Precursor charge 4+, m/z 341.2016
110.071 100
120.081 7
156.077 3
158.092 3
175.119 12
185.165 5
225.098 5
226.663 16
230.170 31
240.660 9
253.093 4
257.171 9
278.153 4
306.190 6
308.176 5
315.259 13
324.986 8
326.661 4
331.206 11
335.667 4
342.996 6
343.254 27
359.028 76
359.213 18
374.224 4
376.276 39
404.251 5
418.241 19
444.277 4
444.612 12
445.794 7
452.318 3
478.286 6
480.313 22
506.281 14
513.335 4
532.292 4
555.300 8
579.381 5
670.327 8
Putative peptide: (tmt)-IHVIDHSGVR - 0.99
Error: -0.4 ppm | Cleavages seen: 8 of 9 | Source protein: Tubulin-folding cofactor B (Tbcb, Q1RP74) | Neutral mass: 1360.777 Da | Order taken from the database: G8-V9
Identified fragments:
- y1, 175.119
- y3, 331.206
- y4, 418.241
- y5, 555.300
- y5^2, 278.153
- y6, 670.327
- y6^2, 335.667
- b1, 343.254
- b2, 480.313
- b2^2, 240.660
- b3, 579.381
- b5^2, 404.251
- y1-NH3, 158.092
- y6-H2O^2, 326.661
- a1, 315.259
- a2, 452.318
- HS internal, 225.098
- DH internal, 253.093
- immonium H, 110.071
- intact tag, 230.170

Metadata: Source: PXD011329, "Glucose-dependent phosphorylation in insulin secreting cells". The sample derives from Rattus norvegicus. Experimental condition: strain: INS-1E; material: cell lysate; medium: Krebs-Ringer bicarbonate HEPES buffer; multiplexed conditions: high glucose 16.7 mM and low glucose 2.5 mM at 5, 30 and 60 min. The protease here was trypsin. Spectra were acquired on LTQ Orbitrap Elite.